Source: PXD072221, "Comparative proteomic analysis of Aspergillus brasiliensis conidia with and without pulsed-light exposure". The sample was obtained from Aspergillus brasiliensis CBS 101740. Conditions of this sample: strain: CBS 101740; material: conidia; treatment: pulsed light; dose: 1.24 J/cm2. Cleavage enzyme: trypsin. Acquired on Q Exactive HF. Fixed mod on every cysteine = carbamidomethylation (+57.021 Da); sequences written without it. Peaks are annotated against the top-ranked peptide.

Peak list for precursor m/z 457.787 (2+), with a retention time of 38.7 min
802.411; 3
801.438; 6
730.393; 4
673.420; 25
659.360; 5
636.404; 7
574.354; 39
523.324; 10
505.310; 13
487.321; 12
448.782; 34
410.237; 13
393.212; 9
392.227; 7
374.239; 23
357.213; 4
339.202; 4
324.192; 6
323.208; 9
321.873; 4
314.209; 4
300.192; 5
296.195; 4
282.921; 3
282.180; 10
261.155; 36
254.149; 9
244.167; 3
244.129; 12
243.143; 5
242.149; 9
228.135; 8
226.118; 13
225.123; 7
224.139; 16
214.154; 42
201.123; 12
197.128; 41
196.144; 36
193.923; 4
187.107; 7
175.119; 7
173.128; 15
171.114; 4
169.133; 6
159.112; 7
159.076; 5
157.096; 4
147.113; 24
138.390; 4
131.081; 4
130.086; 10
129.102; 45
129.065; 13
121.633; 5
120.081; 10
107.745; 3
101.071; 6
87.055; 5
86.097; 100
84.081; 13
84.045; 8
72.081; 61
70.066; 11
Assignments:
y1 +K 147.113
y2 +N 261.155
y3 +L 374.239
y4 +I 487.321
y4 2+ 244.167
y5 +S 574.354
y6 +V 673.420
b2 +QI 242.149
y1-H2O 129.102
y1-NH3 130.086
y2-H2O 243.143
y2-NH3 244.129
y3-NH3 357.213
b2-H2O 224.139
b2-NH3 225.123
b3-H2O 323.208
b3-NH3 324.192
b4-H2O 410.237
b5-H2O 523.324
b6-H2O 636.404
a1 101.071
a2 214.154
p-H2O 2+ 448.782
int(VS-CO) 159.112
int(SI-CO) 173.128
int(VS) 187.107
int(SI) 201.123
int(LN) 228.135
int(IVS-H2O) 282.180
int(SIL-H2O) 296.195
int(IVS) 300.192
int(SIL) 314.209
Imm-V 72.081
Imm-Q-NH3 84.045
Imm-K-NH3 84.081
Imm-L/I 86.097
Imm-N 87.055
Assignment: QIVSILNK
ID confidence: 99%
Theoretical neutral mass: 913.5597 Da; Matched intensity: 73%; Cleavages seen: 6 of 7; Protein: Nephrocystin 3-like N-terminal domain-containing protein (ASPBRDRAFT_211648, A0A1L9U3L0); Protein's organism: Aspergillus brasiliensis; Neutral mass: 913.559 Da; Residues whose order the peaks leave open: Q1-I2